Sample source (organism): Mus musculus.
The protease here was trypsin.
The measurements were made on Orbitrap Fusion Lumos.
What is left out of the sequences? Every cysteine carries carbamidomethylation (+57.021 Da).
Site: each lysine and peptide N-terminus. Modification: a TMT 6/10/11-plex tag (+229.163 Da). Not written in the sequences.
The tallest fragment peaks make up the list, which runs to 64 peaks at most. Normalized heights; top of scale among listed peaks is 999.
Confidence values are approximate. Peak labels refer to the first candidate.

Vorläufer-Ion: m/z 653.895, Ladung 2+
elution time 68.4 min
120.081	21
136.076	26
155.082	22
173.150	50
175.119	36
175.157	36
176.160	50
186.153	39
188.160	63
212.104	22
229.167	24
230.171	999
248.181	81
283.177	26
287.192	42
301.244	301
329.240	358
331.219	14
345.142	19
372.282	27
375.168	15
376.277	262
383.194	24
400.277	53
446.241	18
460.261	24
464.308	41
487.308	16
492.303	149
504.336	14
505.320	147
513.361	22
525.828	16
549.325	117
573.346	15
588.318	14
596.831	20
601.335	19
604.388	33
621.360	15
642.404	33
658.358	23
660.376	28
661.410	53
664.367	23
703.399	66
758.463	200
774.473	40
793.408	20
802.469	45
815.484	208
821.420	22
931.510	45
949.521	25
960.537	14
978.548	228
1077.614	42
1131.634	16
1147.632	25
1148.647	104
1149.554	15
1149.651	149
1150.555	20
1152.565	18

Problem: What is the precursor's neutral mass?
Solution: It is 1305.775 Da, since (m/z − 1.00728) × 2 gives that value.

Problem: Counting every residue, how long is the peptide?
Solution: 8 residues in total.

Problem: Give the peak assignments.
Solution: cleaved tag at 230.171, b1 at 329.240, a1 at 301.244, y1 at 376.277, y7 at 978.548, y6 at 815.484, y5 at 758.463, b2 at 492.303, y2 at 505.320, b3 at 549.325, b5 at 703.399, y4 at 661.410, b6 at 802.469, b7 at 931.510, a2 at 464.308, a6 at 774.473, y3 at 604.388, imm Y at 136.076, internal PGVE at 383.194, internal GPG at 212.104, internal GP at 155.082, y2-H2O at 487.308, internal YGPG at 375.168, y7-H2O at 960.537

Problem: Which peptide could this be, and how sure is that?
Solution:
1. VYGPGVEK [0.99]

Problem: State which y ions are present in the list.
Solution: y1, y2, y3, y4, y5, y6 and y7.

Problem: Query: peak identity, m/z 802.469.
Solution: The ion b6 gives the peak at m/z 802.469; it corresponds to the first 6 residues (VYGPGV), charge 1+.

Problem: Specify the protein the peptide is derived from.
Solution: Filamin-C (Flnc, Q8VHX6), residues 770 to 777.

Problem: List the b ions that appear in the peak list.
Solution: b1, b2, b3, b5, b6 and b7.